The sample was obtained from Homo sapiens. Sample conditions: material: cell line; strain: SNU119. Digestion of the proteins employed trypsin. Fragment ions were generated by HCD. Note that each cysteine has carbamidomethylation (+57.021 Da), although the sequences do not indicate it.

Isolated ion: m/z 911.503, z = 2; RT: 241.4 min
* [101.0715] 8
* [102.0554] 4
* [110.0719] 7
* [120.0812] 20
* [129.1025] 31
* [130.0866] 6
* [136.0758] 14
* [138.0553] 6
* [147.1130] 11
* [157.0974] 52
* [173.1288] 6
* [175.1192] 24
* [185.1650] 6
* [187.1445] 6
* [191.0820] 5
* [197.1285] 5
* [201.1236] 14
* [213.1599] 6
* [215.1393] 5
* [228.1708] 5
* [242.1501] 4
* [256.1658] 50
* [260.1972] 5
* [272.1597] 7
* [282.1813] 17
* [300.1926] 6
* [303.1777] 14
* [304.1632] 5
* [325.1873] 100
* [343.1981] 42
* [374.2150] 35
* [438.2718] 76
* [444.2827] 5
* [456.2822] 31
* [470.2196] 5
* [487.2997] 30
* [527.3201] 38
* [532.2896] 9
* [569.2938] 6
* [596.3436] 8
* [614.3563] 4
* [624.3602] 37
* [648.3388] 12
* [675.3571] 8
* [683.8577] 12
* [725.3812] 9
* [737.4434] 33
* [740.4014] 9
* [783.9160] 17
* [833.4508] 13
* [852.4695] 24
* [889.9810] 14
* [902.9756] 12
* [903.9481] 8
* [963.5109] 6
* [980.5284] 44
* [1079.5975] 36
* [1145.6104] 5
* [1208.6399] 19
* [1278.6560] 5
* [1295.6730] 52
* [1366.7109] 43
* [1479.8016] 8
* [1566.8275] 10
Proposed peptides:
1. [Carbamyl]-LVSLASEVQDLHLAQR | probable
Theoretical neutral mass: 1820.9745 Da; Cleavages seen: 15 of 15; Source protein: Membrane-bound acylglycerophosphatidylinositol O-acyltransferase MBOAT7 (MBOAT7, Q96N66); Species: Homo sapiens; Neutral mass: 1820.991 Da
Assignments:
* [101.0715] 8 "imm. Q"
* [102.0554] 4 "imm. E"
* [110.0719] 7 "imm. H"
* [120.0812] 20 "unassigned"
* [129.1025] 31 "a1"
* [130.0866] 6 "unassigned"
* [136.0758] 14 "unassigned"
* [138.0553] 6 "unassigned"
* [147.1130] 11 "unassigned"
* [157.0974] 52 "b1"
* [173.1288] 6 "SL-CO internal"
* [175.1192] 24 "y1"
* [185.1650] 6 "unassigned"
* [187.1445] 6 "unassigned"
* [191.0820] 5 "unassigned"
* [197.1285] 5 "unassigned"
* [201.1236] 14 "SL internal"
* [213.1599] 6 "unassigned"
* [215.1393] 5 "unassigned"
* [228.1708] 5 "a2"
* [242.1501] 4 "unassigned"
* [256.1658] 50 "b2"
* [260.1972] 5 "unassigned"
* [272.1597] 7 "SLA internal"
* [282.1813] 17 "VSL-H2O internal"
* [300.1926] 6 "VSL internal"
* [303.1777] 14 "y2"
* [304.1632] 5 "unassigned"
* [325.1873] 100 "b3-H2O"
* [343.1981] 42 "b3"
* [374.2150] 35 "y3"
* [438.2718] 76 "b4-H2O"
* [444.2827] 5 "unassigned"
* [456.2822] 31 "b4"
* [470.2196] 5 "unassigned"
* [487.2997] 30 "y4"
* [527.3201] 38 "b5"
* [532.2896] 9 "unassigned"
* [569.2938] 6 "unassigned"
* [596.3436] 8 "b6-H2O"
* [614.3563] 4 "b6"
* [624.3602] 37 "y5"
* [648.3388] 12 "y11^2"
* [675.3571] 8 "unassigned"
* [683.8577] 12 "y12^2"
* [725.3812] 9 "b7-H2O"
* [737.4434] 33 "y6"
* [740.4014] 9 "y13^2"
* [783.9160] 17 "y14^2"
* [833.4508] 13 "y15^2"
* [852.4695] 24 "y7"
* [889.9810] 14 "unassigned"
* [902.9756] 12 "parent-NH3^2"
* [903.9481] 8 "unassigned"
* [963.5109] 6 "y8-NH3"
* [980.5284] 44 "y8"
* [1079.5975] 36 "y9"
* [1145.6104] 5 "unassigned"
* [1208.6399] 19 "y10"
* [1278.6560] 5 "y11-NH3"
* [1295.6730] 52 "y11"
* [1366.7109] 43 "y12"
* [1479.8016] 8 "y13"
* [1566.8275] 10 "y14"